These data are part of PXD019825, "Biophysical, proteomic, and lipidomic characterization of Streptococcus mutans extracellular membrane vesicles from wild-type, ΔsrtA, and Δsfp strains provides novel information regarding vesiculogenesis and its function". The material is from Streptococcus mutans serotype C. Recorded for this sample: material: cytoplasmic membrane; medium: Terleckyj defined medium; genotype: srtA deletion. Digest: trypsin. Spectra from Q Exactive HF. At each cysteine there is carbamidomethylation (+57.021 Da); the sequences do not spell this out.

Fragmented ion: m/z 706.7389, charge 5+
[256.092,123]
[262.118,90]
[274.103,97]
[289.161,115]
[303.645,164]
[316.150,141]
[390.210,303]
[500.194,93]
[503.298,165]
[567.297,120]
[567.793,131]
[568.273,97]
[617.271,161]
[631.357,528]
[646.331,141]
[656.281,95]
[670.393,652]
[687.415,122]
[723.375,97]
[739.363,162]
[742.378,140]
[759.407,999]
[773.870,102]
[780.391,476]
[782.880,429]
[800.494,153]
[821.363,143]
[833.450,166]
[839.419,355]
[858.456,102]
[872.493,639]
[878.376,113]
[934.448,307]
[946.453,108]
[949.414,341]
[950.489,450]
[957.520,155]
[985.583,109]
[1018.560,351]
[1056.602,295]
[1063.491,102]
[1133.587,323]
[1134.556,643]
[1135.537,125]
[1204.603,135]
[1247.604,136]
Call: SEVSDVFNAVIDGTDATMLSGESAN[Deamidated]GKYPVEAVR [fairly confident, 90%]
Modified residues: deamidation on N25
Elemental formula: C150H237N39O57S
Intensity explained: 37%
Cleavages seen: 12 of 33
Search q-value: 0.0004
Protein match: Pyruvate kinase (pyk, A0AAX1K3G1)
Position in protein: 321-354
Ion assignments: 256.09 is int DGT-18 | 274.10 is int DGT | 316.15 is b3 | 500.19 is b5-18 | 567.30 is y10^2 | 567.79 is y10^2 iso1 | 617.27 is b6 | 646.33 is y12^2 | 670.39 is y6 | 739.36 is y14^2 | 773.87 is y15-18^2 | 782.88 is y15^2 | 833.45 is y7 | 839.42 is y16^2 | 878.38 is b8 | 946.45 is y18-18^2 | 949.41 is b9 | 1018.56 is y9 | 1133.59 is y10